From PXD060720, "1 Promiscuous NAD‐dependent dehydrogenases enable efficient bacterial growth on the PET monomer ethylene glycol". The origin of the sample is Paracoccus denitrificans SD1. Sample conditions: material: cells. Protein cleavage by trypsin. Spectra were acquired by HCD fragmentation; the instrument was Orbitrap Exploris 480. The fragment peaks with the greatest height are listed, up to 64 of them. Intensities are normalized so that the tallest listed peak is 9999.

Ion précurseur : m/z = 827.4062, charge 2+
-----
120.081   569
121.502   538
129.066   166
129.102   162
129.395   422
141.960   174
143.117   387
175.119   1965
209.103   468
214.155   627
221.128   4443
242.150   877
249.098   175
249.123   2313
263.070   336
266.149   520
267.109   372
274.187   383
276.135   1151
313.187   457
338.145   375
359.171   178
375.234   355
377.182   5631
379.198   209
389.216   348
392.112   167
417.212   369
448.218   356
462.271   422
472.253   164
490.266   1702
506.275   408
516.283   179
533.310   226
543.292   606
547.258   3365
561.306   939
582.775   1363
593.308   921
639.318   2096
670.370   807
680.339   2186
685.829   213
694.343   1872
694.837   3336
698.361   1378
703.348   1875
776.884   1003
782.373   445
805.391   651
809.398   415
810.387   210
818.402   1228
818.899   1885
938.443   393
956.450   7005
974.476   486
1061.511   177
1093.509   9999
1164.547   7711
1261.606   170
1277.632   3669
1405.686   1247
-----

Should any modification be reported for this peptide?
Negative.

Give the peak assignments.
175.119 y1 +R, 274.187 y2 +V, 375.234 y3 +T, 506.275 y4 +M, 593.308 y5 +S, 680.339 y6 +S, 956.450 y8 +EF, 1093.509 y9 +H, 547.258 y9^2, 1164.547 y10 +A, 582.775 y10^2, 1277.632 y11 +L, 639.318 y11^2, 1405.686 y12 +Q, 703.348 y12^2, 776.884 y13^2 +F, 249.123 b2 +TF, 377.182 b3 +Q, 490.266 b4 +L, 561.306 b5 +A, 698.361 b6 +H, 974.476 b8 +EF, 1061.511 b9 +S, 938.443 y8-H2O, 694.343 y12-H2O^2, 694.837 y12-NH3^2, 359.171 b3-H2O, 472.253 b4-H2O, 543.292 b5-H2O, 809.398 b7-H2O, 221.128 a2, 462.271 a4, 533.310 a5, 670.370 a6, 818.402 parent-H2O^2, 818.899 parent-NH3^2, 209.103 int. AH, 214.155 int. QL-CO, 242.150 int. QL, 249.098 int. HE-H2O, 267.109 int. HE, 276.135 int. FQ, 313.187 int. QLA, 338.145 int. AHE, 389.216 int. FQL, 120.081 F immonium

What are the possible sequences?
TFQLAHEFSSMTVR
Reliability: almost certain, 99%

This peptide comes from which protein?
Amino acid/amide ABC transporter ATP-binding protein 1, HAAT family (Pden_3931, A1B903), residues 90 to 103.